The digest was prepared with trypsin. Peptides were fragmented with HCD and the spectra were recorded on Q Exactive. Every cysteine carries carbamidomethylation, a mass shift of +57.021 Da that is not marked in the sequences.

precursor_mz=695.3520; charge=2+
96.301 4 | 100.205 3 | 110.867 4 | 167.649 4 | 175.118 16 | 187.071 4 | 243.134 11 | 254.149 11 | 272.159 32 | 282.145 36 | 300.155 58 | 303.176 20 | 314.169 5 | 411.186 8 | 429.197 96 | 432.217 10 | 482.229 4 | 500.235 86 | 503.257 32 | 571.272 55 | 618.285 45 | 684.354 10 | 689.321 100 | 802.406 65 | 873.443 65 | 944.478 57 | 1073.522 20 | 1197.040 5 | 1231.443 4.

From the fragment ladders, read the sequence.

The precursor m/z of 695.3520 at charge 2+ translates to a neutral mass of 1388.689 Da.

y ladder (C-terminus first), start = water + proton (19.018):
y1 175.118: +156.100 = R
y2 303.176: +128.058 = Q
y3 432.217: +129.041 = E
y4 503.257: +71.040 = A
y5 618.285: +115.028 = D
y6 689.321: +71.036 = A
y7 802.406: +113.085 = L/I
y8 873.443: +71.037 = A
From the end of the y ladder to the whole peptide (MH+): 516.25 = a gap (residues unknown)

So far the sequence reads (516.25 Da)ALADAEQR, with masses in place of the unread parts. Each L may be isoleucine.

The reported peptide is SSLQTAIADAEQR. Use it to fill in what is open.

SSLQT accounts for the 516.25 gap (calc. 516.254).
The peptide's calculated mass is 1388.690 Da.

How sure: high, 99%
Peaks accounted for: y1+ at 175.118 | AD internal at 187.071 | IAD internal at 300.155 | y2+ at 303.176 | y3+ at 432.217 | b5-NH3+ at 500.235 | y4+ at 503.257 | b6-NH3+ at 571.272 | y5+ at 618.285 | b7-NH3+ at 684.354 | y6+ at 689.321 | y7+ at 802.406 | y8+ at 873.443